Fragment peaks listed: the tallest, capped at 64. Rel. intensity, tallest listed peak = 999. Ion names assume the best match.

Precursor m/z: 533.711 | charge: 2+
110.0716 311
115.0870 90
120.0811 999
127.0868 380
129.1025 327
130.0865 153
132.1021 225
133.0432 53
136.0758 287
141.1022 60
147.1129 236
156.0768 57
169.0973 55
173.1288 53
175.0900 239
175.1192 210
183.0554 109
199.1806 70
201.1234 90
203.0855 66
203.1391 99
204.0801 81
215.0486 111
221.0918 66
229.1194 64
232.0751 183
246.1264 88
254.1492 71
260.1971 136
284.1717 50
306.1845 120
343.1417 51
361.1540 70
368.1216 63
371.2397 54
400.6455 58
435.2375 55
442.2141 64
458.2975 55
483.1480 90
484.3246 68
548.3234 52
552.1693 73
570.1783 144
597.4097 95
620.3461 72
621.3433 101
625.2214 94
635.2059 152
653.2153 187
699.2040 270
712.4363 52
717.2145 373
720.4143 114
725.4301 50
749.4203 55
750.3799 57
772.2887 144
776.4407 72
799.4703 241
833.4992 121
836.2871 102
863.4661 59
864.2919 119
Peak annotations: 110.0716 (immonium H); 120.0811 (immonium F); 132.1021 (y1); 203.1391 (y2); 368.1216 (b3); 483.1480 (b4); 552.1693 (b5-H2O); 570.1783 (b5); 653.2153 (b6-CH4SO); 699.2040 (b6-H2O); 717.2145 (b6); 836.2871 (a7); 864.2919 (b7)
Peptide matches:
1. DDHDSM[+15.9949]FAL (firm)
Molecular formula: C44H63N11O18S
Theoretical neutral mass: 1065.4073 Da
Bond coverage: 6 of 8
Observed mass: 1065.407 Da
Order not fixed by the main ion series: D1-H3

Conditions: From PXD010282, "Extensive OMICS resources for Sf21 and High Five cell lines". The study covers Spodoptera frugiperda and Trichoplusia ni. Conditions of this sample: strain: Sf21; material: cells; extract: tryptic peptides, high pH reversed-phase prefractionated; method: MaxQuant Andromeda peak list, HCD FTMS. The peptides result from digestion with trypsin. These are deconvoluted peaks, so an ion of higher charge, the precursor included, can appear at its 1+ m/z.